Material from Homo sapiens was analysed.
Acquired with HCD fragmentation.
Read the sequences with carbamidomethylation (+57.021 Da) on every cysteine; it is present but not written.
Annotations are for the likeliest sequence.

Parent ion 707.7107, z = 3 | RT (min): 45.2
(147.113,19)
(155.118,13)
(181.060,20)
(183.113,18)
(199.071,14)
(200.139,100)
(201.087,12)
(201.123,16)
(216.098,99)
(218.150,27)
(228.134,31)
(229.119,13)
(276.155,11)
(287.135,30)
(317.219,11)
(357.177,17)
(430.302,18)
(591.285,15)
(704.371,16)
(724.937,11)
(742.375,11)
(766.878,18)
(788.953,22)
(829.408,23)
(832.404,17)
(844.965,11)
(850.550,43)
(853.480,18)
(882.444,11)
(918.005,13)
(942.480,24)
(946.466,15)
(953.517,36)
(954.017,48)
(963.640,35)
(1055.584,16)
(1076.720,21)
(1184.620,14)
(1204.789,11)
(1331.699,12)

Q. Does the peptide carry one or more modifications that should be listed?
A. No, none to report.

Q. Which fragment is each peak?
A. 147.113 (y1 +K) | 218.150 (y2 +A) | 317.219 (y3 +V) | 430.302 (y4 +L) | 850.550 (y8) | 963.640 (y9 +L) | 1076.720 (y10 +L) | 788.953 (y14^2) | 853.480 (y15^2 +E) | 918.005 (y16^2 +E) | 953.517 (y17^2 +A) | 216.098 (b2 +SQ) | 287.135 (b3 +A) | 200.139 (y2-H2O) | 201.123 (y2-NH3) | 844.965 (y15-NH3^2) | 199.071 (b2-NH3) | 201.087 (int(AE)) | 954.017 (y17^2 iso1)

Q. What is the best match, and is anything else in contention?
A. SQAEEEDQQLLGHLLLVAK, 99%
Another precursor seems to contribute: NIEVMNSFELLSHTVEEK, 3+, precursor 707.02. Ions: 228.134 (b2) | 276.155 (y2) | 357.177 (b3) | 742.375 (y6) | 829.408 (y7) | 1184.620 (y10)